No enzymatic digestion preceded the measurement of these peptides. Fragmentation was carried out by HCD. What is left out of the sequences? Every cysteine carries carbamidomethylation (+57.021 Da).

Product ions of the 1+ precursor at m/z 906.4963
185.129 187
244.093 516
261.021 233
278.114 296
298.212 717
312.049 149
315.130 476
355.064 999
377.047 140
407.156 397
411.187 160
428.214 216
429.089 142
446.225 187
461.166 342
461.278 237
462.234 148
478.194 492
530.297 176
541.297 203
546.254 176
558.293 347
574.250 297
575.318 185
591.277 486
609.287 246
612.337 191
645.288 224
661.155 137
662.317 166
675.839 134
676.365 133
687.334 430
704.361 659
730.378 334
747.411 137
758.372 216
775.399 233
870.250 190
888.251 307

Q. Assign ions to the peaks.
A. 446.225 y4 | 609.287 y5 | 185.129 b2 | 298.212 b3 | 461.278 b4 | 575.318 b5 | 704.361 b6 | 775.399 b7 | 428.214 y4-H2O | 591.277 y5-H2O | 558.293 b5-NH3 | 687.334 b6-NH3 | 758.372 b7-NH3 | 676.365 a6 | 747.411 a7 | 315.130 int(NEA) | 407.156 int(YNE) | 478.194 int(YNEA)

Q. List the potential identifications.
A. ALIYNEAL
Estimated probability: 99%
Runners-up: none found

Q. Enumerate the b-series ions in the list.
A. b2, b3, b4, b5, b6 and b7.

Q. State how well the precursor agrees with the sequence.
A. The mass error is +3.5 ppm, as the calculated m/z is 906.4931.

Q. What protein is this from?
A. Protein S100-A6 (S100A6, P06703), residues 81 to 88.

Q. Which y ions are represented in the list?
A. y4 and y5.